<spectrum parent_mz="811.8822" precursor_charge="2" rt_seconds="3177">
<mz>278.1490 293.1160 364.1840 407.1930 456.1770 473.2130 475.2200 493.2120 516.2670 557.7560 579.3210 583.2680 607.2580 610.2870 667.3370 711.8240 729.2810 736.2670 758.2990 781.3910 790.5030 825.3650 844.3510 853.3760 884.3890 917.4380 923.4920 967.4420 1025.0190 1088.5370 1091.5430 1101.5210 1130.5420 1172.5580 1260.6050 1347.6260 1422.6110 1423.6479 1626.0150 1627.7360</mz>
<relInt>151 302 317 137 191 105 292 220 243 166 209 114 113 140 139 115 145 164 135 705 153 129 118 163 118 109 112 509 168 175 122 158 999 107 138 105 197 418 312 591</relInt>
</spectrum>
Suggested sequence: SIYEYWNFIEMK
ID confidence: 99%
Molecular formula: C78H107N15O21S
Calculated monoisotopic mass: 1621.7487 Da
Mass error: +0.7 ppm
Backbone bonds with an ion: 7 of 11
Observed mass: 1621.750 Da
Order taken from the database: S1-I2, Y5-W6, F8-I9, M11-K12
Interpreted peaks: y8 1130.5420 | y6 781.3910 | b3 364.1840 | b4-H2O 475.2200 | y10 1422.6110 | YEY internal 456.1770 | y2 278.1490 | y5 667.3370 | y3 407.1930 | y10++ 711.8240

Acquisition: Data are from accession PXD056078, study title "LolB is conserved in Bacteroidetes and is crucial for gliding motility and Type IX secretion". Biological source: Flavobacterium johnsoniae. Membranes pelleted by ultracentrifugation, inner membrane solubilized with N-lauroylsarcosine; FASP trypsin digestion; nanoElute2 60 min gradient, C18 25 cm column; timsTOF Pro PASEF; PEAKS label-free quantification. The peptides come from proteins digested with trypsin. Instrument = timsTOF Pro.